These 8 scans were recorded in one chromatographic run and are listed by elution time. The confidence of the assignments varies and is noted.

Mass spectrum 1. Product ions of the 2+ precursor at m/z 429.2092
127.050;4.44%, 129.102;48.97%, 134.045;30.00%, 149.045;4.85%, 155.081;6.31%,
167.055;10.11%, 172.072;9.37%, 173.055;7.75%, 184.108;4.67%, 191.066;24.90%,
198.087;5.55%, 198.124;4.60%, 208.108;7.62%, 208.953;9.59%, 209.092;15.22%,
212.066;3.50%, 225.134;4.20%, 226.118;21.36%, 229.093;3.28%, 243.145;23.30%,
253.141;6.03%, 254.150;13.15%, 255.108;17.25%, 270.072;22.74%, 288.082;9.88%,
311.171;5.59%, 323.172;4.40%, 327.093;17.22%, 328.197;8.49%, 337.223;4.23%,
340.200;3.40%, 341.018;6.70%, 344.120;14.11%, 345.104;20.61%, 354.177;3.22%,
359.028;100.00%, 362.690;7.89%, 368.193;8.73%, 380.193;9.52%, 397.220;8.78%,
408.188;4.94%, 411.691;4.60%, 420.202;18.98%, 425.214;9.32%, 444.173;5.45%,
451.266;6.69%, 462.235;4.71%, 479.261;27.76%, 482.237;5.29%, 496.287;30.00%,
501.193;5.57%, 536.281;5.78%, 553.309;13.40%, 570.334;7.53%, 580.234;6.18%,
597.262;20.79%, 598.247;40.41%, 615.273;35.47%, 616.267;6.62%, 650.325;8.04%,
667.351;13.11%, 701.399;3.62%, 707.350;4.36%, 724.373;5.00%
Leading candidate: KNPGVGNGD (0.99)
Error: -0.1 ppm; From protein: Microtubule-associated protein RP/EB family member 1 (MAPRE1, Q15691); Order taken from the database: K1-N2
Fragment matches: 134.045 y_1+ | 155.081 internal PG | 172.072 internal GN | 173.055 y_2-H2O+ | 191.066 y_2+ | 225.134 b_2-H2O+ | 226.118 b_2-NH3+ | 229.093 internal GNG | 243.145 b_2+ | 254.150 internal PGV | 288.082 y_3-NH3+ | 311.171 internal PGVG | 323.172 b_3-NH3+ | 340.200 b_3+ | 344.120 y_4-H2O+ | 345.104 y_4-NH3+ | 354.177 b_8-NH3++ | 362.690 b_8++ | 368.193 internal NPGV | 380.193 b_4-NH3+ | 397.220 b_4+ | 420.202 p-H2O++ | 425.214 internal PGVGN | 444.173 y_5-NH3+ | 479.261 b_5-NH3+ | 482.237 internal PGVGNG | 496.287 b_5+ | 501.193 y_6-NH3+ | 536.281 b_6-NH3+ | 553.309 b_6+ | 597.262 y_7-H2O+ | 598.247 y_7-NH3+ | 615.273 y_7+ | 650.325 b_7-NH3+ | 667.351 b_7+ | 707.350 b_8-NH3+ | 724.373 b_8+

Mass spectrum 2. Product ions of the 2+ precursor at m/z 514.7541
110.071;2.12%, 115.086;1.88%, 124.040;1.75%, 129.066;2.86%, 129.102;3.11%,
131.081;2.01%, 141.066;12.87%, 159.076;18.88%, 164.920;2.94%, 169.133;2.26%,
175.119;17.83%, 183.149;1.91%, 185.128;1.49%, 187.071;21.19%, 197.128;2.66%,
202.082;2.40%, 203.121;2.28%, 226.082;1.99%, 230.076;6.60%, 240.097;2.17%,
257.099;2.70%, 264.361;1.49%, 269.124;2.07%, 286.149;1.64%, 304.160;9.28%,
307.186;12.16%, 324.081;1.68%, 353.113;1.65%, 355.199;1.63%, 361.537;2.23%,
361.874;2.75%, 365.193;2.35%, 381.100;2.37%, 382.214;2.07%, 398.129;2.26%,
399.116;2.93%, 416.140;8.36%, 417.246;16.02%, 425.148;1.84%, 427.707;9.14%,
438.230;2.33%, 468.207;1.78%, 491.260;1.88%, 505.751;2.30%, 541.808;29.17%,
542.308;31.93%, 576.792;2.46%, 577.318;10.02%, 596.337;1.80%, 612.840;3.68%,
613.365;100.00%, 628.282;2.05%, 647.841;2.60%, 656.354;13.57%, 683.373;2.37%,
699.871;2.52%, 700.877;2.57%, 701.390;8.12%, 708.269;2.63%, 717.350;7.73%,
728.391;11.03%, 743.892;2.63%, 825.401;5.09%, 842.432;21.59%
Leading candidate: GENDPVLQ(+0.98)R (0.99)
Error: +0.2 ppm; From protein: Microtubule-associated protein RP/EB family member 1 (MAPRE1, Q15691); Order taken from the database: G1-E2, P5-V6
Fragment matches: 159.076 a_2+ | 169.133 internal PV-CO | 175.119 y_1+ | 187.071 b_2+ | 197.128 internal PV | 202.082 internal ND-CO | 230.076 internal ND | 286.149 y_2-H2O+ | 304.160 y_2+ | 307.186 y_5++ | 398.129 b_4-H2O+ | 399.116 b_4-NH3+ | 416.140 b_4+ | 417.246 y_3+ | 505.751 p-H2O++ | 596.337 y_5-NH3+ | 613.365 y_5+ | 728.391 y_6+ | 825.401 y_7-NH3+ | 842.432 y_7+

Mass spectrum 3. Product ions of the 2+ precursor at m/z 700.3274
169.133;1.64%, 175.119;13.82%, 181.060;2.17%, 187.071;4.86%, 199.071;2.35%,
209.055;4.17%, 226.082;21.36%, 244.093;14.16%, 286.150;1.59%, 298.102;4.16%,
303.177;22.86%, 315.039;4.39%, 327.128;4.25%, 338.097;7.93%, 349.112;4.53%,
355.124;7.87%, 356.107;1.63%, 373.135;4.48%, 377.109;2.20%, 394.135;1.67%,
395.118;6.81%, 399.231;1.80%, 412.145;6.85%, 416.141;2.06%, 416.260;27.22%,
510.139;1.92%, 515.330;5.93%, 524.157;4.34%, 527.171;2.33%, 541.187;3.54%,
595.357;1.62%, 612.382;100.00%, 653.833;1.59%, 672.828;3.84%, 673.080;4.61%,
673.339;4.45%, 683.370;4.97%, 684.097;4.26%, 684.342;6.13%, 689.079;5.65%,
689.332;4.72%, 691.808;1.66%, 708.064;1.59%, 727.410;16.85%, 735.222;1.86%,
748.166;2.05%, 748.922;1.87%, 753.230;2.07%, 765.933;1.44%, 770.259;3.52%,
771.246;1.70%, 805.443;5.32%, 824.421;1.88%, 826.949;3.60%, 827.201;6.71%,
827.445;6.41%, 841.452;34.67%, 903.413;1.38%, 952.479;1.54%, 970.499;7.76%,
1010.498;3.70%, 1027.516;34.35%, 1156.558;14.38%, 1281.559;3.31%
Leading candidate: ENEGENDPVLQR (0.99)
Error: +1.9 ppm; From protein: Microtubule-associated protein RP/EB family member 1 (MAPRE1, Q15691); Order taken from the database: E1-N2
Fragment matches: 175.119 y_1+ | 187.071 internal EG | 226.082 b_2-H2O+ | 244.093 b_2+ | 286.150 y_2-NH3+ | 303.177 y_2+ | 327.128 internal NDP | 355.124 b_3-H2O+ | 356.107 b_3-NH3+ | 373.135 b_3+ | 399.231 y_3-NH3+ | 412.145 b_4-H2O+ | 416.141 internal GEND | 416.260 y_3+ | 515.330 y_4+ | 541.187 b_5-H2O+ | 595.357 y_5-NH3+ | 612.382 y_5+ | 691.808 p-NH3++ | 727.410 y_6+ | 770.259 b_7-H2O+ | 771.246 b_7-NH3+ | 824.421 y_7-NH3+ | 841.452 y_7+ | 952.479 y_8-H2O+ | 970.499 y_8+ | 1010.498 y_9-NH3+ | 1027.516 y_9+ | 1156.558 y_10+

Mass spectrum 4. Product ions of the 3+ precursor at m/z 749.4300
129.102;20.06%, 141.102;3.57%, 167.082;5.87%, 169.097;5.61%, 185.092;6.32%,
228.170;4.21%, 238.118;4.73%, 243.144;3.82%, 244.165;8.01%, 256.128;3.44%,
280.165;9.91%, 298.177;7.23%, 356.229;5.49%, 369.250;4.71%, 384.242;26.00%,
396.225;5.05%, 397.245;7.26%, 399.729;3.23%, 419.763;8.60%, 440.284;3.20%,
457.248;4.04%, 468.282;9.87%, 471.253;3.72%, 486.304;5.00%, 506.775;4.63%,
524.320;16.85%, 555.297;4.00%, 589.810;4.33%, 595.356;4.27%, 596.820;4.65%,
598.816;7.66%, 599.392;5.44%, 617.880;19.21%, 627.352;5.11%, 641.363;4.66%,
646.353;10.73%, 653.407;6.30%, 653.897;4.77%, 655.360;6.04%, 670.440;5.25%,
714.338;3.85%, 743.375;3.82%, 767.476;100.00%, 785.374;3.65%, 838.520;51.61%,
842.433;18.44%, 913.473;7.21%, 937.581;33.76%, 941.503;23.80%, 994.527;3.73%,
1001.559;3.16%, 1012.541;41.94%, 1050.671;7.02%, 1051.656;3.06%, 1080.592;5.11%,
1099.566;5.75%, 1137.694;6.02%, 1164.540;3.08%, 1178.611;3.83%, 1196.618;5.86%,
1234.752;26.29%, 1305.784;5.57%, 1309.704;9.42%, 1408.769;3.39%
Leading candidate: ARQGQETAVAPSLVAPALNKPK (0.90)
Error: +6.2 ppm; From protein: Microtubule-associated protein RP/EB family member 1 (MAPRE1, Q15691); Order taken from the database: A1-V9, N19-K20, P21-K22
Fragment matches: 129.102 y_1-H2O+ | 141.102 internal AP-CO | 167.082 internal PS-H2O | 169.097 internal AP | 185.092 internal PS | 243.144 internal NK | 244.165 y_2+ | 280.165 internal PSL-H2O | 298.177 internal PSL | 356.229 internal LNK | 384.242 y_7++ | 396.225 internal PALN | 397.245 internal PSLV | 419.763 y_8++ | 468.282 internal PSLVA | 471.253 b_9++ | 486.304 y_4+ | 506.775 b_10++ | 524.320 internal PALNK | 555.297 b_11++ | 589.810 b_12-H2O++ | 598.816 b_12++ | 599.392 y_5+ | 617.880 y_12++ | 646.353 b_13-H2O++ | 653.407 y_13++ | 655.360 b_13++ | 670.440 y_6+ | 767.476 y_7+ | 838.520 y_8+ | 937.581 y_9+ | 941.503 b_9+ | 994.527 b_10-H2O+ | 1001.559 y_20-NH3++ | 1012.541 b_10+ | 1050.671 y_10+ | 1137.694 y_11+ | 1178.611 b_12-H2O+ | 1196.618 b_12+ | 1234.752 y_12+ | 1305.784 y_13+ | 1309.704 b_13+ | 1408.769 b_14+

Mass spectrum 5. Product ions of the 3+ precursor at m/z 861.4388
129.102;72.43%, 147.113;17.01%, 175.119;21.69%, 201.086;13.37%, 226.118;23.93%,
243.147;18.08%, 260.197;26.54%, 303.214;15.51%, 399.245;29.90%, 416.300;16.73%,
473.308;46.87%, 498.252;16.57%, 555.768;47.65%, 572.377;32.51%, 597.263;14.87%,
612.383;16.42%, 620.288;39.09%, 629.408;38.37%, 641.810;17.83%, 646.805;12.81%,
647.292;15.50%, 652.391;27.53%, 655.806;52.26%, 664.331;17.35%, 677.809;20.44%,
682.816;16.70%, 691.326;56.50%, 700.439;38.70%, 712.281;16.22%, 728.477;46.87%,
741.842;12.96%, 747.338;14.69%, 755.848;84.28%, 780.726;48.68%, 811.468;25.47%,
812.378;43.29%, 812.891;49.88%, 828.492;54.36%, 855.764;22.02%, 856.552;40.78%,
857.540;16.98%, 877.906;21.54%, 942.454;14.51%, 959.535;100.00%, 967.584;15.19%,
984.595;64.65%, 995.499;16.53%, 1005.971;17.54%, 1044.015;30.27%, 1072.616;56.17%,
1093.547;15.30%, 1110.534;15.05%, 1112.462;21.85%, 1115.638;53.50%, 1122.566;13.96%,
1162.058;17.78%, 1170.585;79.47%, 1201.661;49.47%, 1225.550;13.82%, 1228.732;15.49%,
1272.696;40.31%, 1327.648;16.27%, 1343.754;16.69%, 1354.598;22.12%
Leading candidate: RKNPGVGNGDDEAAELMQQVNVLK (0.99)
Error: +1.1 ppm; From protein: Microtubule-associated protein RP/EB family member 1 (MAPRE1, Q15691); Order taken from the database: R1-N3, G5-V6, G7-D10, N21-V22
Fragment matches: 129.102 y_1-H2O+ | 147.113 y_1+ | 201.086 internal EA | 243.147 internal KN | 260.197 y_2+ | 399.245 b_3+ | 473.308 y_4+ | 498.252 b_10++ | 555.768 b_11++ | 572.377 y_5+ | 620.288 b_12++ | 646.805 b_13-H2O++ | 647.292 b_13-NH3++ | 652.391 b_6+ | 655.806 b_13++ | 682.816 b_14-NH3++ | 691.326 b_14++ | 700.439 y_6+ | 747.338 b_15-NH3++ | 755.848 b_15++ | 811.468 y_7-NH3+ | 828.492 y_7+ | 855.764 p-NH3+++ | 877.906 b_17++ | 959.535 y_8+ | 995.499 b_10+ | 1005.971 b_19++ | 1044.015 y_20++ | 1072.616 y_9+ | 1110.534 b_11+ | 1162.058 b_22++ | 1201.661 y_10+ | 1272.696 y_11+

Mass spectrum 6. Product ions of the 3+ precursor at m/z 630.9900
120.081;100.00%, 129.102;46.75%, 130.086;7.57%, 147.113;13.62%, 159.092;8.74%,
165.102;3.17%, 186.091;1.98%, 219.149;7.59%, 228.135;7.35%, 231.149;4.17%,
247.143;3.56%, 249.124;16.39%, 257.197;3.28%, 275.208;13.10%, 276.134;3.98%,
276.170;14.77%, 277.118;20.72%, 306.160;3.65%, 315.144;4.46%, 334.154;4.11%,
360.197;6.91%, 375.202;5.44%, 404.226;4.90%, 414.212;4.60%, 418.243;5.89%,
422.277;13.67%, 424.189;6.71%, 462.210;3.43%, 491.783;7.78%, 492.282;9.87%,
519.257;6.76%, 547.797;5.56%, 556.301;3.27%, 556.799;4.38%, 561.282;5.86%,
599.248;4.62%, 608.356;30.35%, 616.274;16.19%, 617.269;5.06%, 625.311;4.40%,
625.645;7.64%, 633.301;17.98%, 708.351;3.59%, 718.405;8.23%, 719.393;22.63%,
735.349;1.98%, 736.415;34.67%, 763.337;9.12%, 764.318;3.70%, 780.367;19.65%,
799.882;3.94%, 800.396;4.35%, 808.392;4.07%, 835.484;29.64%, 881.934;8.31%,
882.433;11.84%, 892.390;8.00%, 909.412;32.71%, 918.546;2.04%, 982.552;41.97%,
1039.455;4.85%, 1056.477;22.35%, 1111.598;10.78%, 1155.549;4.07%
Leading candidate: KFQDNFEFVQWFKK (0.99)
Error: +0.9 ppm; From protein: Microtubule-associated protein RP/EB family member 1 (MAPRE1, Q15691); Order taken from the database: none
Fragment matches: 120.081 F immonium | 129.102 y_1-H2O+ | 130.086 y_1-NH3+ | 147.113 y_1+ | 159.092 W immonium | 219.149 internal FV-CO | 228.135 internal VQ | 247.143 internal FV | 249.124 internal FE-CO | 257.197 y_2-H2O+ | 275.208 y_2+ | 276.134 internal FQ | 276.170 b_2+ | 277.118 internal FE | 306.160 internal WF-CO | 315.144 internal QW | 334.154 internal WF | 360.197 y_5-NH3++ | 375.202 internal FVQ | 404.226 b_3+ | 414.212 internal VQW | 418.243 y_6++ | 422.277 y_3+ | 424.189 internal FEF | 491.783 y_7++ | 519.257 b_4+ | 556.301 y_8++ | 556.799 y_8++ isotope | 561.282 internal FVQW | 608.356 y_4+ | 616.274 b_5-NH3+ | 625.311 p-NH3+++ | 625.645 p-NH3+++ isotope | 633.301 b_5+ | 719.393 y_5-NH3+ | 735.349 b_11++ | 736.415 y_5+ | 763.337 b_6-NH3+ | 780.367 b_6+ | 799.882 b_12-H2O++ | 835.484 y_6+ | 881.934 y_13++ | 882.433 y_13++ isotope | 892.390 b_7-NH3+ | 909.412 b_7+ | 982.552 y_7+ | 1039.455 b_8-NH3+ | 1056.477 b_8+ | 1111.598 y_8+ | 1155.549 b_9+

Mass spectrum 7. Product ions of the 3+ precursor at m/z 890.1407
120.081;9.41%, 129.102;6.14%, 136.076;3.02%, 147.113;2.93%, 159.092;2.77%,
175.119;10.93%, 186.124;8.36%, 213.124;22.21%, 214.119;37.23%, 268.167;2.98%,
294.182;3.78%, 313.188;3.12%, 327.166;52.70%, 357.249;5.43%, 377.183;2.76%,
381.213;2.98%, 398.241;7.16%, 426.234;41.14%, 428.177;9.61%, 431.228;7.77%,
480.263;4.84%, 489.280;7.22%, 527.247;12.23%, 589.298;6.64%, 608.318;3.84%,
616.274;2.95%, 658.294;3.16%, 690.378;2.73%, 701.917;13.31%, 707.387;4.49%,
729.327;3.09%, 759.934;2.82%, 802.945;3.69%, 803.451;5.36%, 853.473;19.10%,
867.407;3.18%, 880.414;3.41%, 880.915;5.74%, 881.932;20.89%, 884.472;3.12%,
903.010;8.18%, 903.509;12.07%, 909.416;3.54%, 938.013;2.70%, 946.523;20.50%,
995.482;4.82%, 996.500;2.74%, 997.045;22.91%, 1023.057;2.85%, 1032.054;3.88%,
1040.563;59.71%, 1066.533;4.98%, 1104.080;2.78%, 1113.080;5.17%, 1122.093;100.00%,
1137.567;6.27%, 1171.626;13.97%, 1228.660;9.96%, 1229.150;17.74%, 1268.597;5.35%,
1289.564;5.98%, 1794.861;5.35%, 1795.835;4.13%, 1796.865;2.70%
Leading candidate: GLRVYSTSVTGSREIKSQQSEVTR (0.60)
Fragment matches: 136.076 Y immonium | 175.119 y_1+ | 884.472 p-NH3+++ | 1113.080 y_20-H2O++

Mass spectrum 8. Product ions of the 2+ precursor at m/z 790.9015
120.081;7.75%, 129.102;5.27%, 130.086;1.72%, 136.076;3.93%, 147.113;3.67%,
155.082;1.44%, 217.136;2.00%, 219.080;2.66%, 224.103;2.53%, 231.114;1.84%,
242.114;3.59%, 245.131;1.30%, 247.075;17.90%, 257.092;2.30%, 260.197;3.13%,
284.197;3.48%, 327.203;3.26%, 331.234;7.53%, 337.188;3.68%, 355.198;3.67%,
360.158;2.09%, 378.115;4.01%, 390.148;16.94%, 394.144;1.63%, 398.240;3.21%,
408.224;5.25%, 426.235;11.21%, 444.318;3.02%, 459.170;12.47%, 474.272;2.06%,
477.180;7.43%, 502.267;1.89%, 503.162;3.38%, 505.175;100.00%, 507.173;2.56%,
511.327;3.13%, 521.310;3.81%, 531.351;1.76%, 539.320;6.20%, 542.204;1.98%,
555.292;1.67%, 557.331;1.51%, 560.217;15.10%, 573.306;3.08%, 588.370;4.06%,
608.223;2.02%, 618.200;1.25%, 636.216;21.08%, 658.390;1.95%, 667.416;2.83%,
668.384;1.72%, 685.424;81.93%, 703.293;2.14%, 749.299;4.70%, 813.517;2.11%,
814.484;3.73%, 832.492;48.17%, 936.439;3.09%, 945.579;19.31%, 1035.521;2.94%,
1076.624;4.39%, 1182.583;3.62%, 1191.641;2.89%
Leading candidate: (-17.03)-QFMDMLFPGSIALK (0.99)
Error: +6.7 ppm; From protein: Microtubule-associated protein RP/EB family member 1 (MAPRE1, Q15691); Order taken from the database: Q1-M3
Fragment matches: 120.081 F immonium | 129.102 y_1-H2O+ | 130.086 y_1-NH3+ | 147.113 y_1+ | 155.082 internal PG | 217.136 internal ML-CO | 219.080 internal MD-CO | 224.103 internal PGS-H2O | 231.114 a_2+ | 242.114 internal PGS | 245.131 internal ML | 247.075 internal MD | 260.197 y_2+ | 331.234 y_3+ | 355.198 internal PGSI | 360.158 internal DML | 378.115 internal MDM | 390.148 b_3+ | 394.144 internal FMD | 426.235 internal PGSIA | 444.318 y_4+ | 477.180 a_4+ | 505.175 b_4+ | 531.351 y_5+ | 539.320 internal PGSIAL | 588.370 y_6+ | 608.223 a_5+ | 618.200 b_5-H2O+ | 636.216 b_5+ | 667.416 y_7-H2O+ | 685.424 y_7+ | 749.299 b_6+ | 814.484 y_8-H2O+ | 832.492 y_8+ | 945.579 y_9+ | 1076.624 y_10+ | 1191.641 y_11+

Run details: The sample under study is from Homo sapiens. Fragmented using HCD.